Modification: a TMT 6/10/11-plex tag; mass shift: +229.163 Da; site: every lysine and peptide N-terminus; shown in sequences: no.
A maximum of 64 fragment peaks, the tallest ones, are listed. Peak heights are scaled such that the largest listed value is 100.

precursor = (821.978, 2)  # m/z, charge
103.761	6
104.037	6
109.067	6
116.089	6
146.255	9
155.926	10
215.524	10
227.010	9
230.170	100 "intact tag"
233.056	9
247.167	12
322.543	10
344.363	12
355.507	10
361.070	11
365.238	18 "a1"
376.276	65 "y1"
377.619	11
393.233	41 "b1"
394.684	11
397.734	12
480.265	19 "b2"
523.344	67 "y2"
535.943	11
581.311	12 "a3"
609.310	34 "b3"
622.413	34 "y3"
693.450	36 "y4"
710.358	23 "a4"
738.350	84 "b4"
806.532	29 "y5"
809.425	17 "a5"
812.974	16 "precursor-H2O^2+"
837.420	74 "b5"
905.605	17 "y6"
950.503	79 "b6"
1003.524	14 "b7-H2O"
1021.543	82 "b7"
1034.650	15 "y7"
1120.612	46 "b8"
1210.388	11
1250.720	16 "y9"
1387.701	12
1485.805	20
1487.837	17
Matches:
1. YSEEVLAVFK	firm
Mods: only the fixed ones
Molecular formula: C72[13C]8H125N13[15N]2O21
Calculated mass: 1641.9384 Da
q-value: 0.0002
Measured neutral mass: 1641.941 Da

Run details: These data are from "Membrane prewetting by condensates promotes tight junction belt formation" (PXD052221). The sample is from Canis lupus familiaris. Recorded for this sample: strain: MDCK-II. Digest: trypsin. Spectra were acquired on Orbitrap Fusion Lumos.